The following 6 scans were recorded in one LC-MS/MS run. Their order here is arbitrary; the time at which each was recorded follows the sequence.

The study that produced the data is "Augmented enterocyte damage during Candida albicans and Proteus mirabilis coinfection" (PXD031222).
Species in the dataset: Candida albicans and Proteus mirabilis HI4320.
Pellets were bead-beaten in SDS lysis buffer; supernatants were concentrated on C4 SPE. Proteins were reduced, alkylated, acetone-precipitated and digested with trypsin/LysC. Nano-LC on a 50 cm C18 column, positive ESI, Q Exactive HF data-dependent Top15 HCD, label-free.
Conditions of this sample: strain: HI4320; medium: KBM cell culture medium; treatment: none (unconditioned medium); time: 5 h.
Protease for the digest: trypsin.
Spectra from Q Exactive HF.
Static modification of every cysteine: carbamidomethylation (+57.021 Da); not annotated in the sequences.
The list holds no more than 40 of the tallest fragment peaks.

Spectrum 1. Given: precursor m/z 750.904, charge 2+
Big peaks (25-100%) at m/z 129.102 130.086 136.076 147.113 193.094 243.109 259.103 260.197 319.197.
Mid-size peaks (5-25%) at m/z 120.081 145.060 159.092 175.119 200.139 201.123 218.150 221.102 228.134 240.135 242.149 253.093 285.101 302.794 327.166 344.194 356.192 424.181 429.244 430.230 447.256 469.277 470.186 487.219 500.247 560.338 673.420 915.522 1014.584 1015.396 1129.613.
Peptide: SGNLDVNQLLQTAK, 0.99
Assigned peaks: 129.102 y1-H2O, 130.086 y1-NH3, 145.060 b2, 147.113 y1, 200.139 y2-H2O, 201.123 y2-NH3, 218.150 y2, 228.134 NL internal, 242.149 QL internal, 243.109 NQ internal, 259.103 b3, 319.197 y3, 356.192 NQL internal, 429.244 y4-H2O, 430.230 y4-NH3, 447.256 y4, 469.277 NQLL internal, 470.186 b5-NH3, 487.219 b5, 560.338 y5, 673.420 y6, 915.522 y8, 1014.584 y9, 1129.613 y10
Recorded at 97.9 min

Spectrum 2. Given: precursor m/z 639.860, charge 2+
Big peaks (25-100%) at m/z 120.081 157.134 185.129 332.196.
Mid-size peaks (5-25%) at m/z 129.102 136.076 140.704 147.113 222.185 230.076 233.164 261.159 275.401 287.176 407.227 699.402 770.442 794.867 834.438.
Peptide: LAFIALQDM[+15.9949]IK, 0.99
Assigned peaks: 120.081 imm. F, 129.102 y1-H2O, 147.113 y1, 157.134 a2, 185.129 b2, 233.164 FI-CO internal, 261.159 FI internal, 332.196 b3, 407.227 y3, 699.402 y6-CH4SO, 770.442 y7-CH4SO, 834.438 y7
Recorded at 117.8 min

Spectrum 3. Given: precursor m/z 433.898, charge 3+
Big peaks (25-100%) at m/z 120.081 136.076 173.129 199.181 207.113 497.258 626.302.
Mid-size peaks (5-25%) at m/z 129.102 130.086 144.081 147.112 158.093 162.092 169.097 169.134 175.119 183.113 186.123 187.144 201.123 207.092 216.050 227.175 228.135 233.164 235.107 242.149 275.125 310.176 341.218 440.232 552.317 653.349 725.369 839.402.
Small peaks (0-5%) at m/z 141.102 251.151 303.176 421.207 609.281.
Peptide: SFLLNVEGHQR, 0.99
Assigned peaks: 120.081 imm. F, 158.093 y1-NH3, 175.119 y1, 199.181 LL-CO internal, 207.113 a2, 227.175 LL internal, 228.135 LN internal, 235.107 b2, 303.176 y2, 341.218 LLN internal, 440.232 y3, 497.258 y4, 609.281 y5-NH3, 626.302 y5, 725.369 y6, 839.402 y7
Recorded at 49.4 min

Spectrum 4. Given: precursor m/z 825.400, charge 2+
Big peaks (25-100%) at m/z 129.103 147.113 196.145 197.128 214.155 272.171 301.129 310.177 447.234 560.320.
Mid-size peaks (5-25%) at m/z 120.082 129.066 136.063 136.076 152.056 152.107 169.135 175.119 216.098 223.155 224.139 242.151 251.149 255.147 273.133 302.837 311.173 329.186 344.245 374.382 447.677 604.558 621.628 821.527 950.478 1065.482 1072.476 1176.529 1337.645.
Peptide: QLSQQDNFELHYK, 0.99
Assigned peaks: 120.082 imm. F, 129.103 y1-H2O, 136.076 imm. Y, 147.113 y1, 214.155 a2, 224.139 b2-H2O, 242.151 b2, 310.177 y2, 311.173 b3-H2O, 329.186 b3, 447.234 y3, 560.320 y4, 950.478 y7, 1072.476 b9-H2O, 1176.529 y9-NH3
Recorded at 50.9 min

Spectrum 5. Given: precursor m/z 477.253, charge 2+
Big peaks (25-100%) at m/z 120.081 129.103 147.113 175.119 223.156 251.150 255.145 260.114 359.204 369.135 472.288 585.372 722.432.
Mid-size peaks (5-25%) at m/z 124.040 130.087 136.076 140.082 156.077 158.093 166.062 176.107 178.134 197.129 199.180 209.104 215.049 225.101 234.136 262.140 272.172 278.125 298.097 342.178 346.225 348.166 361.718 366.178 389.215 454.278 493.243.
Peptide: ACHLLSPR, 0.99
Assigned peaks: 158.093 y1-NH3, 175.119 y1, 223.156 HL-CO internal, 251.150 HL internal, 255.145 y2-NH3, 272.172 y2, 298.097 CH internal, 342.178 y3-NH3, 359.204 y3, 361.718 y6++, 369.135 b3, 454.278 y4-H2O, 472.288 y4, 585.372 y5, 722.432 y6
Recorded at 22.1 min

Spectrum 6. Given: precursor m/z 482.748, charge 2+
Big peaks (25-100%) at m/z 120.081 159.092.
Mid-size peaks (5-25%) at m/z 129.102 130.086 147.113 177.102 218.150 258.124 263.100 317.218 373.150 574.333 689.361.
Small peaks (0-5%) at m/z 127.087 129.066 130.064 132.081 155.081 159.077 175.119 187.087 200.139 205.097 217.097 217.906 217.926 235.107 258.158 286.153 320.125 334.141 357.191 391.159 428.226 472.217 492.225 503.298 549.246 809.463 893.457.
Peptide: AGFDAWVAK, 0.99
Assigned peaks: 120.081 imm. F, 129.066 b2, 129.102 y1-H2O, 130.086 y1-NH3, 147.113 y1, 159.092 imm. W, 177.102 GF-CO internal, 200.139 y2-H2O, 205.097 GF internal, 218.150 y2, 258.124 b3-H2O, 258.158 WV-CO internal, 286.153 WV internal, 317.218 y3, 320.125 GFD internal, 334.141 FDA internal, 357.191 AWV internal, 373.150 b4-H2O, 391.159 b4, 472.217 DAWV internal, 503.298 y4, 574.333 y5, 689.361 y6, 893.457 y8
Recorded at 63.8 min